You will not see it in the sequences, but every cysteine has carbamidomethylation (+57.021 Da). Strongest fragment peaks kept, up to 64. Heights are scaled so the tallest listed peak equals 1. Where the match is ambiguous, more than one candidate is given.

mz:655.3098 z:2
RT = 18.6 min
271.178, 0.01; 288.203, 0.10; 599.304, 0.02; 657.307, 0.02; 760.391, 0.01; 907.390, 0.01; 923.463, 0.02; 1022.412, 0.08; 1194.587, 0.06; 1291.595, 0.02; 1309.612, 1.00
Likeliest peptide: DRDYTGQADLR, confident, 99%
Formula: C53H84N18O21
Theoretical neutral mass: 1308.6058 Da
Error: -0.6 ppm
Explained intensity: 96%
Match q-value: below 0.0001
Protein: TonB-dependent outer membrane receptor (CCNA_02792, A0A0H3CBJ1)
Location: 356-366
Ions assigned:
288.203 y2
760.391 y7
923.463 y8
1194.587 y10
907.390 b8
1022.412 b9
271.178 y2-NH3
1309.612 p

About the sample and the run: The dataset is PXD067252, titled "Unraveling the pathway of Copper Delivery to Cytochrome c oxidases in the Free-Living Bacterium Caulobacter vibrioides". organism=Caulobacter vibrioides NA1000. Washed cell pellets lysed by pressure disruption with 0.01% SDS; FASP with DTT/iodoacetamide and overnight trypsin digestion; nanoElute C18 25 cm nano-LC coupled to timsTOF Pro, DDA-PASEF, Mascot search. Recorded for this sample: strain: NA1000; material: whole cells. The digest was prepared with trypsin. Note that the instrument was timsTOF Pro.